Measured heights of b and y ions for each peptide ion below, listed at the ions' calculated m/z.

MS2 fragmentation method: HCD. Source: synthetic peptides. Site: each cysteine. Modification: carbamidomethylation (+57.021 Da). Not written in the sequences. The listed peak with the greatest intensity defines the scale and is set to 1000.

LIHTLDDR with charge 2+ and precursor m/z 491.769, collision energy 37
175.119 = 689 "y1"
227.175 = 31 "b2"
290.146 = 1000 "y2"
364.234 = 155 "b3"
378.685 = 405 "y6^2"
405.173 = 102 "y3"
435.227 = 26 "y7^2"
518.257 = 219 "y4"
619.305 = 826 "y5"
756.363 = 473 "y6"
869.448 = 31 "y7"

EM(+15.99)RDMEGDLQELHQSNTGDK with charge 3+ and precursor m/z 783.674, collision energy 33
147.113 = 604 "y1"
262.140 = 116 "y2"
319.161 = 243 "y3"
420.209 = 90 "y4"
433.186 = 63 "b3"
443.704 = 754 "y8^2"
500.246 = 69 "y9^2"
621.284 = 765 "y6"
675.769 = 103 "b11^2"
685.339 = 287 "y12^2"
732.311 = 286 "b12^2"
749.342 = 586 "y7"
800.840 = 221 "b13^2"
864.869 = 94 "b14^2"
886.401 = 1000 "y8"
980.345 = 549 "b8"
999.485 = 291 "y9"
1093.429 = 288 "b9"
1110.486 = 80 "y19^2"
1128.528 = 313 "y10"
1350.530 = 80 "b11"

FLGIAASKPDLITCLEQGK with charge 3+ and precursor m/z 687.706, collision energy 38
147.113 = 556 "y1"
204.134 = 381 "y2"
261.160 = 1000 "b2"
318.181 = 987 "b3"
332.193 = 335 "y3"
431.265 = 65 "b4"
461.235 = 220 "y4"
574.320 = 253 "y5"
637.326 = 74 "y11^2"
701.374 = 128 "y12^2"
734.350 = 213 "y6"
815.927 = 87 "y15^2"
835.398 = 493 "y7"
900.980 = 64 "y17^2"
948.482 = 114 "y8"
1061.566 = 126 "y9"
1273.646 = 628 "y11"

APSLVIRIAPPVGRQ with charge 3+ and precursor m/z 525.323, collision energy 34
147.076 = 76 "y1"
169.097 = 86 "b2"
256.129 = 62 "b3"
278.664 = 28 "y5^2"
327.190 = 143 "y6^2"
360.199 = 22 "y3"
369.213 = 12 "b4"
425.779 = 53 "b8^2"
459.267 = 31 "y4"
461.298 = 14 "b9^2"
497.301 = 29 "y9^2"
509.824 = 5 "b10^2"
553.843 = 161 "y10^2"
556.320 = 184 "y5"
581.366 = 6 "b6"
603.378 = 495 "y11^2"
653.373 = 211 "y6"
659.919 = 314 "y12^2"
703.436 = 1000 "y13^2"
724.410 = 32 "y7"
737.467 = 21 "b7"
751.962 = 120 "y14^2"
837.494 = 29 "y8"
850.551 = 45 "b8"
921.588 = 33 "b9"